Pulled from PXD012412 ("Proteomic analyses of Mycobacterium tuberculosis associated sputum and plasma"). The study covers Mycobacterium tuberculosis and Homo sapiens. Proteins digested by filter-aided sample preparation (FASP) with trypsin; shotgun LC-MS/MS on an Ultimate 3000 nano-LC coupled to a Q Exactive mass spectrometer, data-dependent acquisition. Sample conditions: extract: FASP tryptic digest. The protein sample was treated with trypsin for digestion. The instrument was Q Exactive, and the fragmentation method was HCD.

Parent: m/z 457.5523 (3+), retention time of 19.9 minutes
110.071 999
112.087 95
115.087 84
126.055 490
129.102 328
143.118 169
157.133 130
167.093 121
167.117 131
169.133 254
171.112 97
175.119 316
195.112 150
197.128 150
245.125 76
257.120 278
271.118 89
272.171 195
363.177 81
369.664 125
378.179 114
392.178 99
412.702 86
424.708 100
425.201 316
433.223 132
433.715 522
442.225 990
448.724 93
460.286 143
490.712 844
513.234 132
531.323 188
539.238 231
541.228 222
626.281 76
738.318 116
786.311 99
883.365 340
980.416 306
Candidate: VPPPPPC(cam)C(cam)H(cam)PR
ID confidence: very likely, 90%
Mods: carbamidomethylation on C7, carbamidomethylation on C8 and carbamidomethylation on H9 | Elemental formula: C59H91N19O15S2 | Theoretical neutral mass: 1369.6383 Da | Cleavages seen: 8 of 10 | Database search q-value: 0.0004 | Measured neutral mass: 1369.635 Da
Fragment assignments: 110.071 immonium H | 112.087 immonium R-NH3 | 167.117 internal PP-CO | 169.133 a2 | 175.119 y1 | 195.112 internal PP | 197.128 b2 | 272.171 y2 | 392.178 y9³⁺ | 490.712 y7²⁺ | 539.238 y8²⁺ | 626.281 y4 | 786.311 y5 | 883.365 y6 | 980.416 y7